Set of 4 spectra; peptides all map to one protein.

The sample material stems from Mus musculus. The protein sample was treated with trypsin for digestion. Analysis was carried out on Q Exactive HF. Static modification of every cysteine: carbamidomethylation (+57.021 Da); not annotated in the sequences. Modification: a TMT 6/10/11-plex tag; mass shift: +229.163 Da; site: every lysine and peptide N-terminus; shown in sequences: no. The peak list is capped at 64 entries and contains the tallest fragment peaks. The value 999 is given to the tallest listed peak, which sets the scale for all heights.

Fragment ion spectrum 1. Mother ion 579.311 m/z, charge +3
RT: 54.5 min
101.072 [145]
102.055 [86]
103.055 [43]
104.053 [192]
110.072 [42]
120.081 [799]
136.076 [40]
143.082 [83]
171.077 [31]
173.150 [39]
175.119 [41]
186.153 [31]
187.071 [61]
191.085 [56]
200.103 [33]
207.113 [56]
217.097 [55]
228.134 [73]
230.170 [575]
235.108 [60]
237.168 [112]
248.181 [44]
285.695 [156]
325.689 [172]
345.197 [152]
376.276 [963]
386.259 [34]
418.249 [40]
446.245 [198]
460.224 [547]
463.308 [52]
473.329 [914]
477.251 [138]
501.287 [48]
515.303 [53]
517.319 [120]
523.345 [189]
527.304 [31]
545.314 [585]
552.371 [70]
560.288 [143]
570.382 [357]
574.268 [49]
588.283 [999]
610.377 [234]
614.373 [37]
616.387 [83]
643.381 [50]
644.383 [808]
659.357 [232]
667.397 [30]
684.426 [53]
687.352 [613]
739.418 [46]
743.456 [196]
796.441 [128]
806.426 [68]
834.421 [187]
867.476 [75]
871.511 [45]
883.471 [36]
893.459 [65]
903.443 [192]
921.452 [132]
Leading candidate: DDQVFSMNPPK (secure, 99%)
Peak identities:
101.072 [145] (immonium Q)
102.055 [86] (?)
103.055 [43] (?)
104.053 [192] (immonium M)
110.072 [42] (?)
120.081 [799] (immonium F)
136.076 [40] (?)
143.082 [83] (?)
171.077 [31] (?)
173.150 [39] (?)
175.119 [41] (?)
186.153 [31] (?)
187.071 [61] (?)
191.085 [56] (?)
200.103 [33] (?)
207.113 [56] (internal FS-CO)
217.097 [55] (internal FS-H2O)
228.134 [73] (internal QV)
230.170 [575] (cleaved tag)
235.108 [60] (internal FS)
237.168 [112] (y2^2)
248.181 [44] (?)
285.695 [156] (y3^2)
325.689 [172] (?)
345.197 [152] (b1)
376.276 [963] (y1)
386.259 [34] (?)
418.249 [40] (?)
446.245 [198] (?)
460.224 [547] (b2)
463.308 [52] (?)
473.329 [914] (y2)
477.251 [138] (?)
501.287 [48] (?)
515.303 [53] (?)
517.319 [120] (?)
523.345 [189] (?)
527.304 [31] (?)
545.314 [585] (?)
552.371 [70] (y3-H2O)
560.288 [143] (a3)
570.382 [357] (y3)
574.268 [49] (?)
588.283 [999] (b3)
610.377 [234] (?)
614.373 [37] (?)
616.387 [83] (?)
643.381 [50] (?)
644.383 [808] (?)
659.357 [232] (a4)
667.397 [30] (y4-NH3)
684.426 [53] (y4)
687.352 [613] (b4)
739.418 [46] (?)
743.456 [196] (?)
796.441 [128] (?)
806.426 [68] (a5)
834.421 [187] (b5)
867.476 [75] (?)
871.511 [45] (?)
883.471 [36] (?)
893.459 [65] (a6)
903.443 [192] (b6-H2O)
921.452 [132] (b6)
Probably mixed in: DTVVVQAGESFK, charge 3, m/z 580.00; its peaks: b2 446.245, y2 523.345, b3 545.314, y3 610.377, b4 644.383, y4 739.418, b5 743.456, y5 796.441, y6 867.476, b6 871.511

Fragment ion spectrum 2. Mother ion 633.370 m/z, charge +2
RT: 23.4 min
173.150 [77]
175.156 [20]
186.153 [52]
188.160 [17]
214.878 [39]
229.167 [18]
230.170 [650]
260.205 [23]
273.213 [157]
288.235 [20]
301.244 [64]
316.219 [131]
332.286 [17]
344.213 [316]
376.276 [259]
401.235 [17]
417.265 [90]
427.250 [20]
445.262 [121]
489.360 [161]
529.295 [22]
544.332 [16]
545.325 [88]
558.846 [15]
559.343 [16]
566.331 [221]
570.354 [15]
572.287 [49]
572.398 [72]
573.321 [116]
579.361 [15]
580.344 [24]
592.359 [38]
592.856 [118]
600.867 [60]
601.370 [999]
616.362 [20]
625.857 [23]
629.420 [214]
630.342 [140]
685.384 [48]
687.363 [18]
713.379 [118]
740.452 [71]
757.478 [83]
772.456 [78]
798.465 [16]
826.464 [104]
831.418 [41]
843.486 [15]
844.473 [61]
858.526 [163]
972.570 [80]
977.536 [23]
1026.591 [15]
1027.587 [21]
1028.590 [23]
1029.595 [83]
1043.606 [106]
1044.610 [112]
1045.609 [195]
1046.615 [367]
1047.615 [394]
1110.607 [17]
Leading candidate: NTQGM[Oxidation]LK (secure, 99%)
Peak identities:
173.150 [77] (?)
175.156 [20] (?)
186.153 [52] (?)
188.160 [17] (?)
214.878 [39] (?)
229.167 [18] (?)
230.170 [650] (cleaved tag)
260.205 [23] (?)
273.213 [157] (?)
288.235 [20] (?)
301.244 [64] (?)
316.219 [131] (a1)
332.286 [17] (?)
344.213 [316] (b1)
376.276 [259] (y1)
401.235 [17] (?)
417.265 [90] (a2)
427.250 [20] (b2-H2O)
445.262 [121] (b2)
489.360 [161] (y2)
529.295 [22] (?)
544.332 [16] (?)
545.325 [88] (a3)
558.846 [15] (?)
559.343 [16] (?)
566.331 [221] (?)
570.354 [15] (?)
572.287 [49] (?)
572.398 [72] (y3-CH4SO)
573.321 [116] (b3)
579.361 [15] (?)
580.344 [24] (?)
592.359 [38] (?)
592.856 [118] (?)
600.867 [60] (?)
601.370 [999] (prec-CH4SO^2)
616.362 [20] (?)
625.857 [23] (?)
629.420 [214] (y4-CH4SO)
630.342 [140] (b4)
685.384 [48] (?)
687.363 [18] (?)
713.379 [118] (b5-CH4SO)
740.452 [71] (?)
757.478 [83] (y5-CH4SO)
772.456 [78] (?)
798.465 [16] (?)
826.464 [104] (b6-CH4SO)
831.418 [41] (?)
843.486 [15] (?)
844.473 [61] (?)
858.526 [163] (y6-CH4SO)
972.570 [80] (?)
977.536 [23] (?)
1026.591 [15] (?)
1027.587 [21] (?)
1028.590 [23] (?)
1029.595 [83] (?)
1043.606 [106] (?)
1044.610 [112] (?)
1045.609 [195] (?)
1046.615 [367] (?)
1047.615 [394] (?)
1110.607 [17] (?)

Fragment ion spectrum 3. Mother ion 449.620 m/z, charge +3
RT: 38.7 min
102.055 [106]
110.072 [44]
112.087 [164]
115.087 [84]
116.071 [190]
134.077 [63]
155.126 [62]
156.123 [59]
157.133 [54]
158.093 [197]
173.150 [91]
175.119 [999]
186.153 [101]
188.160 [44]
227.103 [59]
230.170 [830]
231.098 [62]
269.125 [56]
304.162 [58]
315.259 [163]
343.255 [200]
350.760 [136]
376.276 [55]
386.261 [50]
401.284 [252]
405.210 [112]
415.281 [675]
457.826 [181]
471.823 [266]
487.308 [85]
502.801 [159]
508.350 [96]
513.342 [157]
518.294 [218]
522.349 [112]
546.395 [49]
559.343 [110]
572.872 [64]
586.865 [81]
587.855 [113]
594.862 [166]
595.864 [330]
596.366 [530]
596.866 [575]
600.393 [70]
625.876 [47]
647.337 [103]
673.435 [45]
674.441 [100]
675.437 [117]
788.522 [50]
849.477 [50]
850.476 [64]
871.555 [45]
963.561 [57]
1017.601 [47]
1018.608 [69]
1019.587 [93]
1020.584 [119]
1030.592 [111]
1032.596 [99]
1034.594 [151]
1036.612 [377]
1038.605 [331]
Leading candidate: IKELTER (secure, 99%)
Peak identities:
102.055 [106] (immonium E)
110.072 [44] (?)
112.087 [164] (immonium R-NH3)
115.087 [84] (?)
116.071 [190] (?)
134.077 [63] (?)
155.126 [62] (?)
156.123 [59] (?)
157.133 [54] (?)
158.093 [197] (y1-NH3)
173.150 [91] (?)
175.119 [999] (y1)
186.153 [101] (?)
188.160 [44] (?)
227.103 [59] (?)
230.170 [830] (cleaved tag)
231.098 [62] (?)
269.125 [56] (?)
304.162 [58] (y2)
315.259 [163] (a1)
343.255 [200] (b1)
350.760 [136] (b2^2)
376.276 [55] (?)
386.261 [50] (?)
401.284 [252] (?)
405.210 [112] (y3)
415.281 [675] (b3^2)
457.826 [181] (?)
471.823 [266] (b4^2)
487.308 [85] (?)
502.801 [159] (y6^2)
508.350 [96] (?)
513.342 [157] (b5-H2O^2)
518.294 [218] (y4)
522.349 [112] (b5^2)
546.395 [49] (?)
559.343 [110] (?)
572.872 [64] (?)
586.865 [81] (b6^2)
587.855 [113] (?)
594.862 [166] (?)
595.864 [330] (?)
596.366 [530] (?)
596.866 [575] (?)
600.393 [70] (internal KEL)
625.876 [47] (?)
647.337 [103] (y5)
673.435 [45] (?)
674.441 [100] (?)
675.437 [117] (?)
788.522 [50] (?)
849.477 [50] (?)
850.476 [64] (?)
871.555 [45] (?)
963.561 [57] (?)
1017.601 [47] (?)
1018.608 [69] (?)
1019.587 [93] (?)
1020.584 [119] (?)
1030.592 [111] (?)
1032.596 [99] (?)
1034.594 [151] (?)
1036.612 [377] (?)
1038.605 [331] (?)

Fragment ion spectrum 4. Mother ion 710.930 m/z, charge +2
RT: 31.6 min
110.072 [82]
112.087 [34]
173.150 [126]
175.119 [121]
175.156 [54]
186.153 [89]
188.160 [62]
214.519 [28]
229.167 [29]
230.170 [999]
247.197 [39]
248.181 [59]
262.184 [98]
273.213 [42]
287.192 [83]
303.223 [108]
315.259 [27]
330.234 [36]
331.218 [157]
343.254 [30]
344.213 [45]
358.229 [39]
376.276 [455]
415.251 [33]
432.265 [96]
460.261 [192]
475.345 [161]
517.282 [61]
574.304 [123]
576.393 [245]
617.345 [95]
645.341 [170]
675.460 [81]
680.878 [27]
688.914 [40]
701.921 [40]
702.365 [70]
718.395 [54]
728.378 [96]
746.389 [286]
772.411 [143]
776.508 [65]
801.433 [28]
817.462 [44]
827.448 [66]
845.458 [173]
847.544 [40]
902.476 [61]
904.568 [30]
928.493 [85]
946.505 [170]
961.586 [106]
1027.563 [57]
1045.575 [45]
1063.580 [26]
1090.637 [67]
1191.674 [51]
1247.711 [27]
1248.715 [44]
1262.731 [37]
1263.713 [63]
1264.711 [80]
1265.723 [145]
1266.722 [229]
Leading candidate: TEGGATVTVK (secure, 99%)
Peak identities:
110.072 [82] (?)
112.087 [34] (?)
173.150 [126] (?)
175.119 [121] (?)
175.156 [54] (?)
186.153 [89] (?)
188.160 [62] (?)
214.519 [28] (?)
229.167 [29] (?)
230.170 [999] (cleaved tag)
247.197 [39] (?)
248.181 [59] (?)
262.184 [98] (?)
273.213 [42] (?)
287.192 [83] (?)
303.223 [108] (a1)
315.259 [27] (?)
330.234 [36] (?)
331.218 [157] (b1)
343.254 [30] (?)
344.213 [45] (?)
358.229 [39] (?)
376.276 [455] (y1)
415.251 [33] (?)
432.265 [96] (a2)
460.261 [192] (b2)
475.345 [161] (y2)
517.282 [61] (b3)
574.304 [123] (b4)
576.393 [245] (y3)
617.345 [95] (a5)
645.341 [170] (b5)
675.460 [81] (y4)
680.878 [27] (?)
688.914 [40] (?)
701.921 [40] (prec-H2O^2)
702.365 [70] (?)
718.395 [54] (a6)
728.378 [96] (b6-H2O)
746.389 [286] (b6)
772.411 [143] (?)
776.508 [65] (y5)
801.433 [28] (?)
817.462 [44] (a7)
827.448 [66] (b7-H2O)
845.458 [173] (b7)
847.544 [40] (y6)
902.476 [61] (?)
904.568 [30] (y7)
928.493 [85] (b8-H2O)
946.505 [170] (b8)
961.586 [106] (y8)
1027.563 [57] (b9-H2O)
1045.575 [45] (b9)
1063.580 [26] (?)
1090.637 [67] (y9)
1191.674 [51] (?)
1247.711 [27] (?)
1248.715 [44] (?)
1262.731 [37] (?)
1263.713 [63] (?)
1264.711 [80] (?)
1265.723 [145] (?)
1266.722 [229] (?)

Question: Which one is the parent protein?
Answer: Myosin-4 (Myh4, Q5SX39).